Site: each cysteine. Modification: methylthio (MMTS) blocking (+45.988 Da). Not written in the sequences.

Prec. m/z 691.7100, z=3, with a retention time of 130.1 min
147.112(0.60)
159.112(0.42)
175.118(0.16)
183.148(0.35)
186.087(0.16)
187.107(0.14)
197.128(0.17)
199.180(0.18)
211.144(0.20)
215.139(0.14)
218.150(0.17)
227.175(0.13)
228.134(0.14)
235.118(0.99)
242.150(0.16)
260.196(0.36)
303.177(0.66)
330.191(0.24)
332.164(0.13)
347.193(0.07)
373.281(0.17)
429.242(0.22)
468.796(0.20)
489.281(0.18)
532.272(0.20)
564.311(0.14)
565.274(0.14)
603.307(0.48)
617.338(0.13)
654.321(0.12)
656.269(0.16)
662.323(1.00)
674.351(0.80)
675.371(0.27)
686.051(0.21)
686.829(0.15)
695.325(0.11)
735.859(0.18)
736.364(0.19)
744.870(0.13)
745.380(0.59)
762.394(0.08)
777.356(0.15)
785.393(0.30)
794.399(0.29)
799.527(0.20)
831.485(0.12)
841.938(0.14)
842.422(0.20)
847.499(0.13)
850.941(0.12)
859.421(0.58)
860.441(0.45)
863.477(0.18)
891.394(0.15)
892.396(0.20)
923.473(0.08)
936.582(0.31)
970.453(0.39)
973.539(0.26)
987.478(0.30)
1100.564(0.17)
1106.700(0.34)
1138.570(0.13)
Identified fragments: {"674.351": "y7", "147.112": "y1", "745.380": "y8", "859.421": "y9", "603.307": "y6", "159.112": "a2", "970.453": "y10-NH3", "987.478": "y10", "675.371": "b5", "973.539": "b8", "429.242": "b3", "532.272": "y5", "489.281": "VK[+114.0429]F internal", "1100.564": "y11", "218.150": "y2", "187.107": "b2", "617.338": "K[+114.0429]FVQ internal", "347.193": "y3"}
Putative peptide: SVK[+114.0429]FVQGLLQNAAANAEAK - 90%
Elemental formula: C90H149N27O29 | Calculated monoisotopic mass: 2072.1015 Da | Intensity explained: 36% | Bonds covered: 13 of 18 | Order taken from the database: S1-V2, F4-V5, Q6-L8, N15-A16

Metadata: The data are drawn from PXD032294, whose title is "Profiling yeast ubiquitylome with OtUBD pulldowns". Sample origin: Saccharomyces cerevisiae. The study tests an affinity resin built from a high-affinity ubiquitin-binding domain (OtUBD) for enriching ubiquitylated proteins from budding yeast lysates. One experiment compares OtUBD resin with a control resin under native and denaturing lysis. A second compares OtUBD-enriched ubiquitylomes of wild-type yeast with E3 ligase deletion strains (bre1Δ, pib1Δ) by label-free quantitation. The sample: material: whole cell lysate, affinity pulldown eluate; medium: YPD; time: mid-exponential phase. Cleavage enzyme: trypsin. The data come from Q Exactive.